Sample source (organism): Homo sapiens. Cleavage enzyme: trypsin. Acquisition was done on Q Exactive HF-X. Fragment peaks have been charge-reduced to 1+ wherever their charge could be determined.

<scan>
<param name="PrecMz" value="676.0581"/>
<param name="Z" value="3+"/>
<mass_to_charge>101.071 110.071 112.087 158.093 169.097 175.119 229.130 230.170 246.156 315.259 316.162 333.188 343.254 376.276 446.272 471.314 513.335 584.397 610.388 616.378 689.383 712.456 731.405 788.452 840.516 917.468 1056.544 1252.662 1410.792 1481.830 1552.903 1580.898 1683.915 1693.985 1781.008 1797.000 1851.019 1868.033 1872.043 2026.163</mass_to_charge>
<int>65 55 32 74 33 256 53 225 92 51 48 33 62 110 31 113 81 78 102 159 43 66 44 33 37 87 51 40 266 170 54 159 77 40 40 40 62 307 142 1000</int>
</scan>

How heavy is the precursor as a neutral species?
Mass (neutral) 2025.152 Da, computed as (m/z − 1.00728) × 3.

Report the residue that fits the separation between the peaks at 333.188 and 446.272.
The spacing comes out at 113.084. That corresponds to leucine or isoleucine (L/I), residue mass 113.084.

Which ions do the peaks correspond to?
175.119: y1 | 246.156: y2 | 333.188: y3 | 446.272: y4 | 616.378: y6 | 731.405: y7 | 917.468: y9 | 1683.915: y15 | 343.254: b1 | 471.314: b2 | 584.397: b3 | 712.456: b4 | 840.516: b5 | 1410.792: b10 | 1481.830: b11 | 1580.898: b12 | 1693.985: b13 | 1781.008: b14 | 158.093: y1-NH3 | 229.130: y2-NH3 | 316.162: y3-NH3 | 1056.544: y10-NH3 | 315.259: a1 | 1552.903: a12 | 2026.163: prec | 101.071: imm. Q | 112.087: imm. R-NH3 | 230.170: whole tag

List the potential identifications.
(tmt)-IQIQQLRGEDAVISAR
Est. probability: 99%
Alternative assignments: -

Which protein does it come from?
Envoplakin (EVPL, Q92817), residues 1037 to 1052.

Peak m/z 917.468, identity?
The peak at m/z 917.468 is the ion y9, which here means the last 9 residues (GEDAVISAR), charge 1+.

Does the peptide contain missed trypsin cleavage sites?
The count is 1, after R7.

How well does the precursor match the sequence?
Using the theoretical m/z of 676.0584, one obtains an error of -0.4 ppm.